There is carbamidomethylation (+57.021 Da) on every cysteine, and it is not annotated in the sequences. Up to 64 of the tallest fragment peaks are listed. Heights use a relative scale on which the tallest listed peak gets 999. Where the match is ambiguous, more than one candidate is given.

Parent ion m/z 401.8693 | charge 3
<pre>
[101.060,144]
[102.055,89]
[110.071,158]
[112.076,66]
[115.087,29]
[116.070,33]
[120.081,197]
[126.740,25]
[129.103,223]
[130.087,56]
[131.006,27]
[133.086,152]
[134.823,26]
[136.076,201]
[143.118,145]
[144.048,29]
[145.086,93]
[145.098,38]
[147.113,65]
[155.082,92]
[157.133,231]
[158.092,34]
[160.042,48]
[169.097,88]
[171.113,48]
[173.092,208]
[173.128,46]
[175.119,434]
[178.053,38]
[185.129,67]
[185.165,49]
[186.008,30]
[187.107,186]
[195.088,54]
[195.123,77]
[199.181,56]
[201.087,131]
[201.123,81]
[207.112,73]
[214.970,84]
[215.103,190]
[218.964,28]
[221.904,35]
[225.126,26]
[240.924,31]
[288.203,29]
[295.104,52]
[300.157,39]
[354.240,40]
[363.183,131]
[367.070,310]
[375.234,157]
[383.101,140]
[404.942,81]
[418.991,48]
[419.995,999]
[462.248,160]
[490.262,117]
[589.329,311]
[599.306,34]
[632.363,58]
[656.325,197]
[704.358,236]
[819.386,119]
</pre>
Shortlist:
1. LAEAYGHVGMR: 0.99
Theoretical neutral mass: 1202.5866 Da
Precursor error: -0.5 ppm
Share of listed intensity explained: 25%
Backbone bonds with an ion: 7 of 10
Observed mass: 1202.586 Da
Order taken from the database: L1-A2, E3-A4, G9-M10
Fragment ions:
175.12  y1
363.18  y3
462.25  y4
599.31  y5
300.16  y5++
656.33  y6
819.39  y7
185.13  b2
158.09  y1-NH3
157.13  a2
102.06  imm(E)
110.07  imm(H)
136.08  imm(Y)

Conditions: Protein digestion was performed with trypsin. The data come from Orbitrap Fusion. The peak lists were processed by MaxQuant, which moves fragments of known charge to their 1+ m/z.